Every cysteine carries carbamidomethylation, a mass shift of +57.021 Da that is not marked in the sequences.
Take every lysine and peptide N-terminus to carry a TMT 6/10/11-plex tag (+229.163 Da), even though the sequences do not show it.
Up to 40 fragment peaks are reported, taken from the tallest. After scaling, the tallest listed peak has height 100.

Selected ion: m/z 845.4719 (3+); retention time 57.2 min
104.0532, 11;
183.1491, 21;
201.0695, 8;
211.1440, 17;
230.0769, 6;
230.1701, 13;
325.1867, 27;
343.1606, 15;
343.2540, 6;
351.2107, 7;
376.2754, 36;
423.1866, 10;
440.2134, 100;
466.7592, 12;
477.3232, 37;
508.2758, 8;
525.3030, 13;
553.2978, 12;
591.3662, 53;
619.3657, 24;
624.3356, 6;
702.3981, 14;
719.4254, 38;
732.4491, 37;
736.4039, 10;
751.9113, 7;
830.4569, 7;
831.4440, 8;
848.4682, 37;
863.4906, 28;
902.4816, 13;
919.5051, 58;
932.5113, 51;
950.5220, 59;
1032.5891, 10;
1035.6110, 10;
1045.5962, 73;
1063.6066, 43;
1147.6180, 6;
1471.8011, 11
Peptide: LFEIMSIPLNDIAEQNTK, 99%
Modifications: only the fixed ones
Calculated mass: 2533.3868 Da
Organism: Oceanidesulfovibrio marinus
Residues whose order the peaks leave open: F2-E3, P8-N10
Fragment annotation: 104.05 (imm. M) | 183.15 (IP-CO internal) | 211.14 (IP internal) | 230.08 (ND internal) | 230.17 (cleaved tag) | 325.19 (PLN internal) | 343.16 (LND internal) | 343.25 (b1) | 351.21 (y4-H2O++) | 376.28 (y1) | 440.21 (PLND internal) | 477.32 (y2) | 553.30 (PLNDI internal) | 591.37 (y3) | 619.37 (b3) | 624.34 (PLNDIA internal) | 702.40 (y4-NH3) | 719.43 (y4) | 732.45 (b4) | 736.40 (y11++) | 830.46 (y5-H2O) | 831.44 (y5-NH3) | 848.47 (y5) | 863.49 (b5) | 902.48 (y6-NH3) | 919.51 (y6) | 932.51 (b6-H2O) | 950.52 (b6) | 1032.59 (y7) | 1035.61 (a7) | 1045.60 (b7-H2O) | 1063.61 (b7) | 1147.62 (y8) | 1471.80 (y11)

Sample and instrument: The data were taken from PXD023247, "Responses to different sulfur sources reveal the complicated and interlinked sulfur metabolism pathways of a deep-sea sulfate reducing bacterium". Source organism: Oceanidesulfovibrio marinus. Sample conditions: run type: fraction series; strain: CS1; material: cells. Proteolytic enzyme: trypsin. Instrument: Q Exactive Plus, HCD.